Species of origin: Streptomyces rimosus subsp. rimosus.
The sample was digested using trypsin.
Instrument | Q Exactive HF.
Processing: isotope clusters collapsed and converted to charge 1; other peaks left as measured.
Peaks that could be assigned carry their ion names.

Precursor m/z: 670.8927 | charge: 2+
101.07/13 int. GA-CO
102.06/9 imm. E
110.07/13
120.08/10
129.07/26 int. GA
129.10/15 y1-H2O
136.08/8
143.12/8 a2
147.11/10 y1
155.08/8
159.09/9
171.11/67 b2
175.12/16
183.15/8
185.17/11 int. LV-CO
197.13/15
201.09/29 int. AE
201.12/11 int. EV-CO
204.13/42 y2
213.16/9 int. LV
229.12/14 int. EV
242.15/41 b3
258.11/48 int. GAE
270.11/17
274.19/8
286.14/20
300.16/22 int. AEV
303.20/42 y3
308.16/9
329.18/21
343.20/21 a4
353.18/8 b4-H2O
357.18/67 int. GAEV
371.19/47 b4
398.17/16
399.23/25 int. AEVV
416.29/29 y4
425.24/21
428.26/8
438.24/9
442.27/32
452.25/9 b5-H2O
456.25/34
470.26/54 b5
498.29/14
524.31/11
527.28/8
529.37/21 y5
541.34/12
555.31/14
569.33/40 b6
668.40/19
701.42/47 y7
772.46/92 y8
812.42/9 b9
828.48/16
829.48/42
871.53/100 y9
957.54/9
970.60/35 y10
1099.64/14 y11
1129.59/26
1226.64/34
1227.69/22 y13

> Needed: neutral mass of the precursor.
Taking the proton mass 1.00728 off the m/z and then multiplying by 2 gives 1339.771 Da.

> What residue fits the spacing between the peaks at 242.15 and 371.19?
Gap of 129.04 observed, consistent with residue mass 129.04 for glutamate (E).

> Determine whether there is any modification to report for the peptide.
No, nothing to report.

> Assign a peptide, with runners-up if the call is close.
{"IGAEVVAGDILVGK": "99%"}